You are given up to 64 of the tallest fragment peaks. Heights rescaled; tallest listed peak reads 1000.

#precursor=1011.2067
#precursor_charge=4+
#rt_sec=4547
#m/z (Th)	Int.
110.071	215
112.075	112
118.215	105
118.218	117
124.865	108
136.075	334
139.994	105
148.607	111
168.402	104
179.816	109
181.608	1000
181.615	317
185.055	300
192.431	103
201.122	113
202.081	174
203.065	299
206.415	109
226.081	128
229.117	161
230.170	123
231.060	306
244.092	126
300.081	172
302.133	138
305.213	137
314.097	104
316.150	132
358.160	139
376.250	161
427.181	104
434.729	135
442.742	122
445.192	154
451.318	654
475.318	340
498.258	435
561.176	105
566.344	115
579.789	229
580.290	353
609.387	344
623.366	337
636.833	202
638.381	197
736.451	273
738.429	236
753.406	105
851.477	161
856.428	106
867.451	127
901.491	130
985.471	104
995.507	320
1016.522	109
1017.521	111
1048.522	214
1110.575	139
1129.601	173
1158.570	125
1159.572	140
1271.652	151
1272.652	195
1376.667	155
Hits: {"DDSNESDVVESLDEIYHTGTFAQIHEMQDLGDK[TMTpro]": "good"}
Formula: C165[13C]7H262N42[15N]2O66S
Cleavages seen: 9 of 32
Explained peaks: {"imm. H": 110.071, "imm. Y": 136.075, "a2": 203.065, "b2": 231.060, "b3-H2O": 300.081, "SDV internal": 302.133, "tag ion": 305.213, "VES internal": 316.150, "LDE internal": 358.160, "ESLD internal": 445.192, "y1": 451.318, "b5": 561.176, "y2": 566.344, "y3": 623.366, "y4": 736.451, "y5": 851.477, "y7": 1110.575, "y9": 1376.667}

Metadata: The sample is from Homo sapiens. Experimental condition: material: Merkel cell carcinoma cells. Protease used: trypsin. Precursors were fragmented using HCD; instrument: Orbitrap Eclipse.